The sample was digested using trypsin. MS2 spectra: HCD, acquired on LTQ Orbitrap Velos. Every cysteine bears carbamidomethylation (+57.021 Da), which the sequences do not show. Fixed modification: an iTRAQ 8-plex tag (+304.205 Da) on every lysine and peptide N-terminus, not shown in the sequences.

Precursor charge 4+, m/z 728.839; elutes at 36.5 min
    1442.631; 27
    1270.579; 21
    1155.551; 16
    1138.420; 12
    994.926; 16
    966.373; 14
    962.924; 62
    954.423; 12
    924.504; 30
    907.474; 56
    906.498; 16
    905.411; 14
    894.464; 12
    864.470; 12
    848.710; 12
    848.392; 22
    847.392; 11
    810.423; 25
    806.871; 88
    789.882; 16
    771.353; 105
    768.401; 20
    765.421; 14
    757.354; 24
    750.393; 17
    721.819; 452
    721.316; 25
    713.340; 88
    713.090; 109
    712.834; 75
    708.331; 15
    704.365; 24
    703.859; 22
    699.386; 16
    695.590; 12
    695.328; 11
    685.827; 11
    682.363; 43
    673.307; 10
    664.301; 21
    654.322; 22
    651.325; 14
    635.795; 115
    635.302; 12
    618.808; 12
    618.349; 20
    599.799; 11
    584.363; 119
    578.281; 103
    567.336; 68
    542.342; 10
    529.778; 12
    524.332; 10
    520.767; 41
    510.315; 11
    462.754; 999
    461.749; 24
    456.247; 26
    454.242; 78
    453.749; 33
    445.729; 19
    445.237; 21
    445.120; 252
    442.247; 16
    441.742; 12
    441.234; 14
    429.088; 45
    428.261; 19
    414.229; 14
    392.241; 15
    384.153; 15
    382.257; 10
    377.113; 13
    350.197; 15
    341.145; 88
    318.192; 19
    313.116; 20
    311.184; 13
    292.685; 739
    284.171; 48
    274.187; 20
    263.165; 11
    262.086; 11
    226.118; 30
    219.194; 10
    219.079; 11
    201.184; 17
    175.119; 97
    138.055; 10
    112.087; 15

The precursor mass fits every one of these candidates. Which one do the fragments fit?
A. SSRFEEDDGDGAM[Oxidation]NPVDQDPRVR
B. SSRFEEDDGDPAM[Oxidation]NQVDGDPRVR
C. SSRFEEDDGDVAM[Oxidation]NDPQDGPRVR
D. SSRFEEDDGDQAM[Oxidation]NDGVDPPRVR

Option C.

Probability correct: 99%
Labelled peaks: y_1 175.119 | y_2 274.187 | y_5 584.363 | y_5++ 292.685 | y_6 699.386 | y_6++ 350.197 | y_7++ 414.229 | y_8 924.504 | y_8++ 462.754 | b_1 392.241 | b_3++ 318.192 | b_5++ 456.247 | b_6++ 520.767 | b_7 1155.551 | b_7++ 578.281 | b_8 1270.579 | b_8++ 635.795 | b_9++ 664.301 | b_10 1442.631 | b_10++ 721.819 | b_11++ 771.353 | b_12++ 806.871 | b_15++ 994.926 | y_4-NH3 510.315 | y_5-NH3 567.336 | y_5-NH3++ 284.171 | y_6-NH3 682.363 | y_7-NH3 810.423 | y_8-H2O 906.498 | y_8-NH3 907.474 | y_8-H2O++ 453.749 | y_8-NH3++ 454.242 | b_3-NH3 618.349 | b_4-NH3 765.421 | b_5-NH3 894.464 | prec-CH4SO++++ 712.834 | int AM[Oxidation] 219.079 | int PQ 226.118 | int M[Oxidation]N 262.086 | int GPR 311.184 | int DPQ 341.145 | int M[Oxidation]ND 377.113 | int PQDGPR 651.325 | Imm-R-NH3 112.087 | prec-CH4SO++++ isotope 713.090 | prec-CH4SO++++ 2nd isotope 713.340